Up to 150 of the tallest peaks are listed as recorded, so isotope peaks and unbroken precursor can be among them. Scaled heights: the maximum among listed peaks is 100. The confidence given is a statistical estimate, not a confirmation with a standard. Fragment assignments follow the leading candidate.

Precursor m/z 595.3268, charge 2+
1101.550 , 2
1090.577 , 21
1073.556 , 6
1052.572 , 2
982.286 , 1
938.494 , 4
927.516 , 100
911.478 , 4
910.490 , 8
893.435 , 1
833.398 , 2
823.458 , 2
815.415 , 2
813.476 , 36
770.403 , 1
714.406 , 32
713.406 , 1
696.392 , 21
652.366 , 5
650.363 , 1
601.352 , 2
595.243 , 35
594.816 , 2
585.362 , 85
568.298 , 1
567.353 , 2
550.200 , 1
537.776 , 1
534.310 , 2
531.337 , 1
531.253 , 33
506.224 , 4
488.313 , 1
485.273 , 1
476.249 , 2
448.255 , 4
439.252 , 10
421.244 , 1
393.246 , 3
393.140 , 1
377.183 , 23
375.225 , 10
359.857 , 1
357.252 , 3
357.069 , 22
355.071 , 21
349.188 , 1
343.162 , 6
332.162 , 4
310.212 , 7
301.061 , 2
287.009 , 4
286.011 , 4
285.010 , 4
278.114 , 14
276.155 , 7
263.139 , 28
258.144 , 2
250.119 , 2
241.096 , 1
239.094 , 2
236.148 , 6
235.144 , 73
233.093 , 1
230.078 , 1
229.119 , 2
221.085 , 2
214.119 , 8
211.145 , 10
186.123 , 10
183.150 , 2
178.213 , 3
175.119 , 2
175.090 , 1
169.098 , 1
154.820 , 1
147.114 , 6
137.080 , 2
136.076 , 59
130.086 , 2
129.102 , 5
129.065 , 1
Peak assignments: 147.114 is y1 | 276.155 is y2 | 375.225 is y3 | 488.313 is y4 | 585.362 is y5 | 714.406 is y6 | 813.476 is y7 | 927.516 is y8 | 1090.577 is y9 | 263.139 is b2 | 377.183 is b3 | 476.249 is b4 | 129.102 is y1-18 | 130.086 is y1-17 | 258.144 is y2-18 | 567.353 is y5-18 | 696.392 is y6-18 | 910.490 is y8-17 | 1073.556 is y9-17 | 235.144 is a2 | 349.188 is a3 | 448.255 is a4 | 183.150 is internal PL-28 | 186.123 is internal NV-28 | 211.145 is internal PL | 214.119 is internal NV | 229.119 is internal VE | 250.119 is internal YN-28 | 278.114 is internal YN | 310.212 is internal PLV | 343.162 is internal NVE | 506.224 is internal YNVE | 136.076 is Imm-Y | 137.080 is Imm-Y isotope | 236.148 is a2 isotope
Proposed sequence: VYNVEPLVEK [near certain]
PTMs: none
Elemental formula: C55H88N12O17
Precursor error: +0.0 ppm
Bond coverage: 9 of 9
Source protein: WD repeat domain phosphoinositide-interacting protein 4-like (LOC113499962, A0A7E5W7A1)
Location: 31-40
Protein's organism: Trichoplusia ni
Measured neutral mass: 1188.639 Da
Order taken from the database: none

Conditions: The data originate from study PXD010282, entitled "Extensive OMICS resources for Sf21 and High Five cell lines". The study covers Spodoptera frugiperda and Trichoplusia ni. Sample conditions: strain: High Five; material: cells; extract: tryptic peptides, high pH reversed-phase prefractionated; method: MaxQuant Andromeda peak list, HCD FTMS. Digestion was done with trypsin. Multiply charged fragments may be listed at their singly charged m/z, since the data were charge-deconvoluted.